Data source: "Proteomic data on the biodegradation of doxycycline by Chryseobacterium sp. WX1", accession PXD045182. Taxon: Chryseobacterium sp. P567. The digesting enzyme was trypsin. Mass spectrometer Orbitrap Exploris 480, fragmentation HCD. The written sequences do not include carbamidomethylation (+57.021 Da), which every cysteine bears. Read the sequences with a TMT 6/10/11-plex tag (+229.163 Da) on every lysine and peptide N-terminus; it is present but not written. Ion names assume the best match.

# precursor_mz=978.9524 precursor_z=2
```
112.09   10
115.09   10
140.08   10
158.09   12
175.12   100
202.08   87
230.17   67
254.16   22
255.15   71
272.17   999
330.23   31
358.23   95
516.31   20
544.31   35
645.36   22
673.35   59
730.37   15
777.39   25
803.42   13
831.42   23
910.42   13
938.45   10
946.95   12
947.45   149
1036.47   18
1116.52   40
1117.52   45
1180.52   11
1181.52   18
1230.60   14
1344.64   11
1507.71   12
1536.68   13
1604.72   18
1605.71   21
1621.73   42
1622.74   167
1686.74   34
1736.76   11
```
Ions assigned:
* 175.12 = y1
* 272.17 = y2
* 777.39 = y6
* 358.23 = b1
* 544.31 = b2
* 673.35 = b3
* 730.37 = b4
* 831.42 = b5
* 1180.52 = b8
* 158.09 = y1-NH3
* 254.16 = y2-H2O
* 255.15 = y2-NH3
* 1116.52 = b8-CH4SO
* 1621.73 = b12-CH4SO
* 330.23 = a1
* 516.31 = a2
* 645.36 = a3
* 803.42 = a5
* 946.95 = p-CH4SO^2
* 112.09 = Imm-R-NH3
* 230.17 = whole tag
* 1117.52 = b8-CH4SO isotope
Assignment: QWEGTM(ox)SDINYDPR
Assignment confidence: 0.99
Alternatives: none found
PTMs: oxidation on M6
Calculated monoisotopic mass: 1955.8886 Da
Error: +0.8 ppm
Share of listed intensity explained: 74%
Bonds covered: 8 of 13
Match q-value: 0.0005